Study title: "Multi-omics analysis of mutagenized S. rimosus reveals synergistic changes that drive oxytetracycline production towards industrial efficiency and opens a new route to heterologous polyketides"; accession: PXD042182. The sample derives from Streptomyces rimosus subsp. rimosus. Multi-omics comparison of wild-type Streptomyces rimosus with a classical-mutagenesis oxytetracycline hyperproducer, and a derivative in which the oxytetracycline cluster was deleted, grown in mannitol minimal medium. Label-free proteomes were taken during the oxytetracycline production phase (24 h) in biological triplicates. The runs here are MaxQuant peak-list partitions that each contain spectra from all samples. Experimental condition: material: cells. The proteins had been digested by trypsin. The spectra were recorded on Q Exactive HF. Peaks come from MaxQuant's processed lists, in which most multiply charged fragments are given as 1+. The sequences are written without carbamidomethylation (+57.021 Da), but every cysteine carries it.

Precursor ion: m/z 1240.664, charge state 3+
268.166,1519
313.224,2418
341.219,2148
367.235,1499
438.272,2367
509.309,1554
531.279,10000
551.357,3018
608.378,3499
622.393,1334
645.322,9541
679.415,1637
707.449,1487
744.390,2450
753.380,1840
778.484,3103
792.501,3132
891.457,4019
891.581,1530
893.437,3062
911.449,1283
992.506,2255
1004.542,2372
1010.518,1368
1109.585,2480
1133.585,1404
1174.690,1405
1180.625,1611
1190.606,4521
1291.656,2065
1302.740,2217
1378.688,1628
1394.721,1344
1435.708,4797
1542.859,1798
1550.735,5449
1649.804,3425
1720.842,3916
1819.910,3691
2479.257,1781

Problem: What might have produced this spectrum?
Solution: ALGVPAVVALPGAGELVEGTVVAVDGSTGEIFVNPSAEK (99%)

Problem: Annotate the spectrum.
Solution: y5 (531.279), y6 (645.322), y7 (744.390), y8 (891.457), y9 (1004.542), y10 (1133.585), y11 (1190.606), y12 (1291.656), y13 (1378.688), y14 (1435.708), y15 (1550.735), y16 (1649.804), y17 (1720.842), y18 (1819.910), y20^2 (1010.518), b4 (341.219), b5 (438.272), b6 (509.309), b7 (608.378), b8 (707.449), b9 (778.484), b15 (1302.740), a4 (313.224), int VPA (268.166), int LGVP (367.235), int PAVVAL (551.357)

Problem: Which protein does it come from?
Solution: Phosphoenolpyruvate-protein phosphotransferase (ptsI, A0ABY3ZB37), residues 193 to 231.

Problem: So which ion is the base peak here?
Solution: The peak at m/z 531.279 belongs to y5, i.e. the last 5 residues (PSAEK), charge 1+.